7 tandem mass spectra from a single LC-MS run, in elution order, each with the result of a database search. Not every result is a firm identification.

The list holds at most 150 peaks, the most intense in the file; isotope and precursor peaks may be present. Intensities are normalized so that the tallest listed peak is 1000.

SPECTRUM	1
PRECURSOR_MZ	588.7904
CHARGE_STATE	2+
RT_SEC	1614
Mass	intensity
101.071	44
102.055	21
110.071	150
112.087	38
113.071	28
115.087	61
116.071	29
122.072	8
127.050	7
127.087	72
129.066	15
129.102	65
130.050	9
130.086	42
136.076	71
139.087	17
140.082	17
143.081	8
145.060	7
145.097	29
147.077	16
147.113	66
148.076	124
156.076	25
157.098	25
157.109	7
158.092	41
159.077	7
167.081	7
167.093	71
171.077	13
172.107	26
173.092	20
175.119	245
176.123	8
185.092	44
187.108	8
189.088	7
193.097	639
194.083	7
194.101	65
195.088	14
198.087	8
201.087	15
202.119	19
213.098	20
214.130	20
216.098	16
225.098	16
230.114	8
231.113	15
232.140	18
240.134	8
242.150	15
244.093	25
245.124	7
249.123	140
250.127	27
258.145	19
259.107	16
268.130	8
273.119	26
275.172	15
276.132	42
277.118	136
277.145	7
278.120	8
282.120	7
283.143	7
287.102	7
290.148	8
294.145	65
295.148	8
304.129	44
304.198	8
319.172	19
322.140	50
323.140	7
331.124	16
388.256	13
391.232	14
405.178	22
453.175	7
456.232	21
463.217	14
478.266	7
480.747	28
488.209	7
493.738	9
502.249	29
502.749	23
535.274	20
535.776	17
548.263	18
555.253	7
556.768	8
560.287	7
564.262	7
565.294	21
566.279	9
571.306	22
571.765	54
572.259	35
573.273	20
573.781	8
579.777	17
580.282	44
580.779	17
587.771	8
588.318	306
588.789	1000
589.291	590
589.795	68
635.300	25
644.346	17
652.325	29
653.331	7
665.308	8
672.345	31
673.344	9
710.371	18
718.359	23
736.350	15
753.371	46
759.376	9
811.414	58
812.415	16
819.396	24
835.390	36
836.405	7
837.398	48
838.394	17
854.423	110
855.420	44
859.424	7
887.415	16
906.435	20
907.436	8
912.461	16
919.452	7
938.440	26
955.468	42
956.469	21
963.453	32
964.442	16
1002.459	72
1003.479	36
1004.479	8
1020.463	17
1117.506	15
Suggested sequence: [+57.0215]-RQGSSVSQDR (probable)
Matched peaks: immonium Q 101.071; immonium R-NH3 112.087; y(1)-H2O 157.109; y(1)-NH3 158.092; y(1) 175.119; y(1) iso1 176.123; b(1) 214.130; y(2)-NH3 273.119; y(2) 290.148; y(5)-NH3 2+ 294.145; y(4)-NH3 488.209; b(5) 573.273; prec 2+ 588.789; prec 2+ iso1 589.291; prec 2+ iso2 589.795; a(6) 644.346; b(6) 672.345; b(6) iso1 673.344; b(7) 759.376; y(8) 835.390; y(9) 963.453; b(9) 1002.459

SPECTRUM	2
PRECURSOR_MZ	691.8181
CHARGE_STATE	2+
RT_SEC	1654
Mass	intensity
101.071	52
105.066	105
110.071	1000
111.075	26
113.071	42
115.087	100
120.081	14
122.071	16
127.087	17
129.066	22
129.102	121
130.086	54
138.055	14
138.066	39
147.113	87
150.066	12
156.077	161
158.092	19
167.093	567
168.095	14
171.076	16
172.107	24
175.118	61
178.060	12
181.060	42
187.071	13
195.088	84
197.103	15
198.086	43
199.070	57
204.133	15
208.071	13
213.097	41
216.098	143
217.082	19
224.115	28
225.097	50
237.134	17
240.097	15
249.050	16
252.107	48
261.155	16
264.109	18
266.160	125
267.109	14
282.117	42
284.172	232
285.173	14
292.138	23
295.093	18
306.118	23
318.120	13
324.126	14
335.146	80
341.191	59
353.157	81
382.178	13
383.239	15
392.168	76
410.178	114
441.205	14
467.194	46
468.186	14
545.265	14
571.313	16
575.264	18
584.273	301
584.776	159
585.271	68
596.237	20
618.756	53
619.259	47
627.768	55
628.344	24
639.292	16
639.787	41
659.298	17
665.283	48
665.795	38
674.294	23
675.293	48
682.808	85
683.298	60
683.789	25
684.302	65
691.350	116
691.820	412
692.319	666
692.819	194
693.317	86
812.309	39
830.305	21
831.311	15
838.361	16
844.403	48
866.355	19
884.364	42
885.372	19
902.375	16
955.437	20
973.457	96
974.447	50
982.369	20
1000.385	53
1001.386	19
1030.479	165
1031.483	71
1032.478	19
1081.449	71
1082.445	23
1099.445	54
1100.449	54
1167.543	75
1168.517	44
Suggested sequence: SQHGESE[+57.0215]STVHK (possible) / SQHGE[+57.0215]SESTVHK (unlikely)
Matched peaks (best match): immonium Q 101.071; immonium H 110.071; immonium H iso1 111.075; y(1)-H2O 129.102; y(1)-NH3 130.086; y(1) 147.113; HG-CO internal 167.093; HG-CO internal iso1 168.095; GE internal 187.071; HG internal 195.088; b(2)-H2O 198.086; b(2)-NH3 199.070; b(2) 216.098; ES internal 217.082; VH internal 237.134; y(2)-H2O 266.160; y(2) 284.172; y(2) iso1 285.173; b(3)-H2O 335.146; b(3) 353.157; y(3) 383.239; b(4)-H2O 392.168; b(4) 410.178; y(5) 571.313; y(10)-H2O 2+ 575.264; y(10) 2+ 584.273; y(10) 2+ iso1 584.776; b(11) 2+ 618.756; b(11) 2+ iso1 619.259; y(11)-H2O 2+ 639.292; y(11)-NH3 2+ 639.787; prec-H2O 2+ 682.808; prec-NH3 2+ 683.298; prec 2+ 691.820; prec 2+ iso1 692.319; prec 2+ iso2 692.819; prec 2+ iso3 693.317; b(7) 812.309; y(8)-H2O 955.437; y(8) 973.457; b(9) 1000.385; b(9) iso1 1001.386; y(9) 1030.479; y(9) iso1 1031.483; y(9) iso2 1032.478; b(10)-H2O 1081.449; b(10)-H2O iso1 1082.445; y(10) 1167.543

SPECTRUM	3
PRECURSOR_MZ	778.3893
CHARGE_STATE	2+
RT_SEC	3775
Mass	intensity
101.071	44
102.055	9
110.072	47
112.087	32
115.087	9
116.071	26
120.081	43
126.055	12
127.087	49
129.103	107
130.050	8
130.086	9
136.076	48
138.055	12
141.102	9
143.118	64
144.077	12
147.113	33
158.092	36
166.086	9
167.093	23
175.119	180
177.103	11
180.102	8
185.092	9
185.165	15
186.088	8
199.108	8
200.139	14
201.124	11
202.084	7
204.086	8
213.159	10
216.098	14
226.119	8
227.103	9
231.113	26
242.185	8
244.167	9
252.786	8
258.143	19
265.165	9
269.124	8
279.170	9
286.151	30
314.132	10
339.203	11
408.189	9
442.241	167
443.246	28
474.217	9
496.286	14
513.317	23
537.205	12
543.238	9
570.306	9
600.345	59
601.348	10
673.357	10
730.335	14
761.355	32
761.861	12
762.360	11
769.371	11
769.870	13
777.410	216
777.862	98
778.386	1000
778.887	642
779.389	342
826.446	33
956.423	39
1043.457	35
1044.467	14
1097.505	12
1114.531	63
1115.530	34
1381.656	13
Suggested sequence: [+57.0215]-RLDQC[+57.0215]PESPLQR (likely)
Matched peaks: immonium Q 101.071; immonium E 102.055; immonium R-NH3 112.087; y(1)-NH3 158.092; y(1) 175.119; SP internal 185.092; PE-CO internal 199.108; PE internal 227.103; y(2)-NH3 286.151; PES internal 314.132; PLQ internal 339.203; b(3) 442.241; b(3) iso1 443.246; y(4)-NH3 496.286; y(4) 513.317; b(4) 570.306; y(5) 600.345; y(5) iso1 601.348; b(5) 730.335; prec-H2O 2+ 769.371; prec-NH3 2+ 769.870; prec 2+ 778.386; prec 2+ iso1 778.887; prec 2+ iso2 779.389; y(7) 826.446; b(7) 956.423; b(8) 1043.457; b(8) iso1 1044.467; y(9)-NH3 1097.505; y(9) 1114.531; y(9) iso1 1115.530; b(11) 1381.656

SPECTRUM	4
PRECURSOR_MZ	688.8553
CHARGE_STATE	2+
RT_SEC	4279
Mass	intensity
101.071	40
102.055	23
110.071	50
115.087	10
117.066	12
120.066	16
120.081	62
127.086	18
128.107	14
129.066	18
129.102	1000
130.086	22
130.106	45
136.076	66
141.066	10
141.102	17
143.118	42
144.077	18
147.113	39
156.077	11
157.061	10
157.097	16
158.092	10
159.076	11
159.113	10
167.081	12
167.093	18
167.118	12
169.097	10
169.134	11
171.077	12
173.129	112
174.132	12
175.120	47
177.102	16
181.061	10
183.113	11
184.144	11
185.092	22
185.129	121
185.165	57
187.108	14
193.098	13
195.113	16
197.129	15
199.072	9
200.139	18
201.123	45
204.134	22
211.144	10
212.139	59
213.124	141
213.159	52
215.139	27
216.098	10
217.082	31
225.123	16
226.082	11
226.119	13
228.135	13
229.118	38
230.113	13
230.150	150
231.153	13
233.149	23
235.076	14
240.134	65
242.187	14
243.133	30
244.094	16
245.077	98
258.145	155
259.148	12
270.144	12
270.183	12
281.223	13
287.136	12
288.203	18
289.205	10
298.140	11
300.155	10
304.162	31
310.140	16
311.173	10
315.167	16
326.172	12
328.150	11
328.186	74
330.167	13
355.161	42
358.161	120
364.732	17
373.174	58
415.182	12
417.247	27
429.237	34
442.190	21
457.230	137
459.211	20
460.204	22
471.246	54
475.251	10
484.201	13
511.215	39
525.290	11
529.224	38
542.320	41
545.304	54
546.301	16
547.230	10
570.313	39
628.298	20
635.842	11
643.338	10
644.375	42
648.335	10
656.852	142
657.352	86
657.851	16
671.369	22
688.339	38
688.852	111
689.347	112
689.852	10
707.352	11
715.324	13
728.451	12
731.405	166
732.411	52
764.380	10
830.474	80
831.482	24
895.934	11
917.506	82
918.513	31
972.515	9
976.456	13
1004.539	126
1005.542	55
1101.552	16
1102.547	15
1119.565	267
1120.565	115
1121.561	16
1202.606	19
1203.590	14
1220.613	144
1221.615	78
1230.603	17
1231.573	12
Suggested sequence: [+57.0215]-VTDSSVSVQLRE (likely)
Matched peaks: immonium Q 101.071; immonium E 102.055; a(1) 129.102; a(1) iso1 130.106; b(1) 157.097; SV-CO internal 159.113; SV-H2O internal 169.097; SV internal 187.108; TD-H2O internal 199.072; VQ-CO internal 200.139; TD internal 217.082; VQ internal 228.135; a(2) 230.150; a(2) iso1 231.153; b(2)-H2O 240.134; b(2) 258.145; b(2) iso1 259.148; y(2)-NH3 287.136; y(2) 304.162; SVQ internal 315.167; b(3)-H2O 355.161; b(3) 373.174; y(3) 417.247; b(4)-H2O 442.190; b(4) 460.204; b(5)-H2O 529.224; y(4) 545.304; b(6)-H2O 628.298; y(5) 644.375; prec 2+ 688.852; prec 2+ iso1 689.347; prec 2+ iso2 689.852; b(7)-H2O 715.324; y(6) 731.405; y(6) iso1 732.411; y(7) 830.474; y(7) iso1 831.482; y(8) 917.506; y(8) iso1 918.513; y(9) 1004.539; y(9) iso1 1005.542; y(10)-H2O 1101.552; y(10)-H2O iso1 1102.547; y(10) 1119.565; y(10) iso1 1120.565; y(10) iso2 1121.561; y(11)-H2O 1202.606; y(11)-NH3 1203.590; y(11) 1220.613; y(11) iso1 1221.615

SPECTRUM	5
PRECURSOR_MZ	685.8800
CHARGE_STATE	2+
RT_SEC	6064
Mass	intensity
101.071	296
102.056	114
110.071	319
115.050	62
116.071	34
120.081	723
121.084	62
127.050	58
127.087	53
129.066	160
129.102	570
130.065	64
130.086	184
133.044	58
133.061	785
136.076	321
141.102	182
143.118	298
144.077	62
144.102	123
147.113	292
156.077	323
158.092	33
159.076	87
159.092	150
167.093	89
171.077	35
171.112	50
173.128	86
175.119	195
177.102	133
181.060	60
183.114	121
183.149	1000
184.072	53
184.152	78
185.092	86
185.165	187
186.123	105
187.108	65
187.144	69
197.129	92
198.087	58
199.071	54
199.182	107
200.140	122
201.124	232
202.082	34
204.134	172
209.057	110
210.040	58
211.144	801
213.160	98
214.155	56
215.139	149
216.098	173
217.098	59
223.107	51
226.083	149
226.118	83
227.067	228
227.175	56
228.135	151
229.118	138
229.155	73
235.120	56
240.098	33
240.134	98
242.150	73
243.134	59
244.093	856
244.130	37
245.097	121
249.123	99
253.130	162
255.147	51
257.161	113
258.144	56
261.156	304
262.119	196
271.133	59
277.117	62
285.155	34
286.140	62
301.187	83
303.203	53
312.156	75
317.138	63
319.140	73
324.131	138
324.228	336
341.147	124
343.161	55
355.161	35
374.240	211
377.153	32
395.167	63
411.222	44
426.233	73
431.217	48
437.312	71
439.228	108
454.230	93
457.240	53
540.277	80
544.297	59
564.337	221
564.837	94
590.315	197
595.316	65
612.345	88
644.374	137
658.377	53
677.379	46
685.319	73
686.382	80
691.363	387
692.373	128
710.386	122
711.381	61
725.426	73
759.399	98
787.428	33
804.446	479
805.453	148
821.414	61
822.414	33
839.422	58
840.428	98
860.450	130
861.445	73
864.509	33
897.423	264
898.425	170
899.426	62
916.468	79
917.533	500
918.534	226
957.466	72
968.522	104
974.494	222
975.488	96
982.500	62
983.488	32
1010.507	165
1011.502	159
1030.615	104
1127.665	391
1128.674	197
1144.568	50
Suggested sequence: DQPIILTSE[+57.0215]LGK (unlikely)
Matched peaks: immonium Q 101.071; y(1)-H2O 129.102; y(1)-NH3 130.086; y(1) 147.113; y(2)-H2O 186.123; y(2)-NH3 187.108; y(2) 204.134; a(2) 216.098; b(2)-H2O 226.083; b(2)-NH3 227.067; b(2) 244.093; b(2) iso1 245.097; PII internal 324.228; b(3) 341.147; a(4) 426.233; PIIL internal 437.312; b(4) 454.230; y(10) 2+ 564.337; y(10) 2+ iso1 564.837; y(5) 590.315; y(6) 691.363; y(6) iso1 692.373; y(7) 804.446; y(7) iso1 805.453; y(8) 917.533; y(8) iso1 918.534; y(9) 1030.615; y(10) 1127.665; y(10) iso1 1128.674

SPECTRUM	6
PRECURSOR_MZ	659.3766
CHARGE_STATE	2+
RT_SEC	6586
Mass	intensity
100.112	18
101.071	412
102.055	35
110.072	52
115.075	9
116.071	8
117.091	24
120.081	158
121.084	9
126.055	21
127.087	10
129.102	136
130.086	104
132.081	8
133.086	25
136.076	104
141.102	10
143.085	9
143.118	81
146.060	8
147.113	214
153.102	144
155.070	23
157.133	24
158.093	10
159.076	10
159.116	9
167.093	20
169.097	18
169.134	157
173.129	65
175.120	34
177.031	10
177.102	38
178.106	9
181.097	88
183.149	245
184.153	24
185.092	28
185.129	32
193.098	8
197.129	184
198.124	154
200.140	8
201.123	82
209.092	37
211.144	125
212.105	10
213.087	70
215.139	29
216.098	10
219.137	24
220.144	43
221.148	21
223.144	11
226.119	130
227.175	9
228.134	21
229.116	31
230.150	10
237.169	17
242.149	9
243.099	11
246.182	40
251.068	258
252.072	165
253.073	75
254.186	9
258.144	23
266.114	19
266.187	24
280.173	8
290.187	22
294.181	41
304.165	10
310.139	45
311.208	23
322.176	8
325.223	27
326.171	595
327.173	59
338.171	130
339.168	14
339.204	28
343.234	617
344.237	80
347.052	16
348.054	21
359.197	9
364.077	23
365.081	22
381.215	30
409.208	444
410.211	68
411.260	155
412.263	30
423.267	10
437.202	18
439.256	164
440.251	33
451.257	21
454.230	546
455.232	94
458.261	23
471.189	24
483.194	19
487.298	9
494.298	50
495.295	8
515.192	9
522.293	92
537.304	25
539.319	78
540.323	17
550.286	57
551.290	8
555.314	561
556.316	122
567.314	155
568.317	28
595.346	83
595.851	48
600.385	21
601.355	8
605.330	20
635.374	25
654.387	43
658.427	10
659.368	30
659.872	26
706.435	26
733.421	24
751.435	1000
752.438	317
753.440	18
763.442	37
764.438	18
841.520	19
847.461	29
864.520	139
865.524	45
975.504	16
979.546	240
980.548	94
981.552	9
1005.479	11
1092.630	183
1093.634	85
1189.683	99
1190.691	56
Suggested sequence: [+57.0215]-APLDIPVPDPVK (likely)
Matched peaks: a(1) 101.071; y(1)-H2O 129.102; y(1)-NH3 130.086; y(1) 147.113; PV-CO internal 169.134; PL-CO internal 183.149; PL-CO internal iso1 184.153; PD-CO internal 185.092; PV internal 197.129; a(2) 198.124; LD-CO internal 201.123; PL internal 211.144; PD internal 213.087; b(2) 226.119; LD internal 229.116; y(2) 246.182; PVP internal 294.181; PDP internal 310.139; a(3) 311.208; y(3)-H2O 325.223; PLD internal 326.171; PLD internal iso1 327.173; b(3) 339.204; y(3) 343.234; y(3) iso1 344.237; PVPD internal 409.208; PVPD internal iso1 410.211; PLDI internal 439.256; y(4)-H2O 440.251; b(4) 454.230; b(4) iso1 455.232; y(4) 458.261; y(5)-H2O 537.304; a(5) 539.319; a(5) iso1 540.323; y(5) 555.314; y(5) iso1 556.316; b(5) 567.314; b(5) iso1 568.317; y(11) 2+ 595.346; y(11) 2+ iso1 595.851; PVPDPV internal 605.330; PLDIPV internal 635.374; y(6) 654.387; y(7)-H2O 733.421; y(7) 751.435; y(7) iso1 752.438; y(7) iso2 753.440; b(7) 763.442; y(8) 864.520; y(8) iso1 865.524; y(9) 979.546; y(9) iso1 980.548; y(9) iso2 981.552; y(10) 1092.630; y(10) iso1 1093.634; y(11) 1189.683; y(11) iso1 1190.691

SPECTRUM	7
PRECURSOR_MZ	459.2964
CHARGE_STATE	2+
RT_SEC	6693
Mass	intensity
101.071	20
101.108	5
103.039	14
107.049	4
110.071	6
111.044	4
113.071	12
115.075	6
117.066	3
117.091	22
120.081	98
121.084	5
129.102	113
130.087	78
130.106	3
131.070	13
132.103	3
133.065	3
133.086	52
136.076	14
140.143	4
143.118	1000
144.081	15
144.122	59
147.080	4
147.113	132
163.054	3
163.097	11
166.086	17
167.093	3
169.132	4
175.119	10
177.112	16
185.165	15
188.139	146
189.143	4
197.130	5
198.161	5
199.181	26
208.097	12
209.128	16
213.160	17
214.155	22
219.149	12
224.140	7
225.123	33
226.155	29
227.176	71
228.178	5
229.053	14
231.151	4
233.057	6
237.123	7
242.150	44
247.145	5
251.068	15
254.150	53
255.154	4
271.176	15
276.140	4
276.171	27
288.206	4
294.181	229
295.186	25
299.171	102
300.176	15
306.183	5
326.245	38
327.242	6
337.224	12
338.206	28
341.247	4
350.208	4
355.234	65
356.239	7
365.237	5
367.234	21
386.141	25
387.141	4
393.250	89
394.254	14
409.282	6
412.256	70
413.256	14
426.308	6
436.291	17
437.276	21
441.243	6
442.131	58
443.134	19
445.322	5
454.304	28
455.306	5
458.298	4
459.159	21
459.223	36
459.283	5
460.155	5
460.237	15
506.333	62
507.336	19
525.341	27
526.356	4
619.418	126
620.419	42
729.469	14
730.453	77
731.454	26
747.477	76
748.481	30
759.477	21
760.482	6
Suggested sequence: [+57.0215]-IQLLVFK (probable)
Matched peaks: immonium Q 101.071; immonium K 101.108; immonium F 120.081; immonium F iso1 121.084; y(1)-H2O 129.102; y(1)-NH3 130.087; y(1)-H2O iso1 130.106; a(1) 143.118; a(1) iso1 144.122; y(1) 147.113; LV-CO internal 185.165; LL-CO internal 199.181; LV internal 213.160; QL-CO internal 214.155; VF-CO internal 219.149; LL internal 227.176; LL internal iso1 228.178; QL internal 242.150; VF internal 247.145; a(2) 271.176; y(2)-H2O 276.171; y(2) 294.181; y(2) iso1 295.186; b(2) 299.171; b(2) iso1 300.176; LLV internal 326.245; QLL internal 355.234; QLL internal iso1 356.239; y(3) 393.250; y(3) iso1 394.254; b(3) 412.256; b(3) iso1 413.256; QLLV internal 454.304; QLLV internal iso1 455.306; y(4) 506.333; y(4) iso1 507.336; b(4) 525.341; y(5) 619.418; y(5) iso1 620.419; y(6)-NH3 730.453; y(6)-NH3 iso1 731.454; y(6) 747.477; y(6) iso1 748.481

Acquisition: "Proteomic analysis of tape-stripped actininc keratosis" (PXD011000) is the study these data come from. The sample derives from Homo sapiens. Proteins were proteolysed with trypsin. Run on Q Exactive, fragmented with HCD.